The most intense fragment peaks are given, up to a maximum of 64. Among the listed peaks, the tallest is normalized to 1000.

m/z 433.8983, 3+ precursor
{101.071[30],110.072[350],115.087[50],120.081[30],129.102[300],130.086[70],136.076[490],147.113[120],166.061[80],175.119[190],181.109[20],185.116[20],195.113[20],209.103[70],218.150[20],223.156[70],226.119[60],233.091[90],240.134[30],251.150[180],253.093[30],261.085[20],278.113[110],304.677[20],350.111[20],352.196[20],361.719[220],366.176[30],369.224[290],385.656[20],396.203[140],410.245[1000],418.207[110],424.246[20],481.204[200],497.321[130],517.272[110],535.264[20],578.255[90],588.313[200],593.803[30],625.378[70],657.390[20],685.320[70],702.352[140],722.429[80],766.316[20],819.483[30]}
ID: LHDDPPQKPPR, confident
Formula: C57H90N18O17
Precursor mass error: -0.0 ppm
From protein: Ankyrin repeat and sterile alpha motif domain-containing protein 1B (Anks1b, Q8BIZ1)
Protein positions: 946-956
Organism: Mus musculus
Neutral mass: 1298.673 Da
Order not shown by the fragments: none
Ions assigned:
mz,ion
101.07,imm Q
110.07,imm H
175.12,y1
185.12,y3(2+)
195.11,int(PP)
223.16,a2
226.12,int(PQ)
251.15,b2
253.09,int(HD)
304.68,y5-NH3(2+)
352.20,y3-NH3
361.72,y6(2+)
366.18,b3
369.22,y3
396.20,y10(3+)
410.25,y7(2+)
481.20,b4
497.32,y4
578.26,b5
593.80,y10(2+)
625.38,y5
722.43,y6
819.48,y7

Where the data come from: The sample was obtained from Mus musculus. Experimental condition: material: brain. Digest: trypsin. Data were collected on Q Exactive.